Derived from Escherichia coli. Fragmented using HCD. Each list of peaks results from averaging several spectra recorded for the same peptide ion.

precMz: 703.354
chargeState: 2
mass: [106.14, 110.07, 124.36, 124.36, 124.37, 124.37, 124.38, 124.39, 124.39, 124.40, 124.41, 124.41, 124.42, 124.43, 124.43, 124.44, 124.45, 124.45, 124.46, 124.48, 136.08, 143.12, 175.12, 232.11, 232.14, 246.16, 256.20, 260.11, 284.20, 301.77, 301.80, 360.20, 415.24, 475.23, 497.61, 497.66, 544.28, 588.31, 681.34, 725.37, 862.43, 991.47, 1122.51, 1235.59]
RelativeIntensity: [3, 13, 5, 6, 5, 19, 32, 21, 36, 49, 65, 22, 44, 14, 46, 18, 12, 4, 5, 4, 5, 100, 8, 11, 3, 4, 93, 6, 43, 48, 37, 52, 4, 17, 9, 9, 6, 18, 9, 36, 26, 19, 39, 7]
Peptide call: [+57.0215]-LLMEHHLDQGR
ID confidence: very strong, 98%
Chemical formula: C59H96N20O18S; Explained intensity: 48%; Bond coverage: 10 of 10; Order not fixed by the main ion series: none
Annotated peaks: 175.12: y1; 232.14: y2; 360.20: y3; 475.23: y4; 588.31: y5; 725.37: y6; 862.43: y7; 991.47: y8; 1122.51: y9; 1235.59: y10; 284.20: b2; 415.24: b3; 544.28: b4; 681.34: b5; 143.12: a1; 256.20: a2; 110.07: imm. H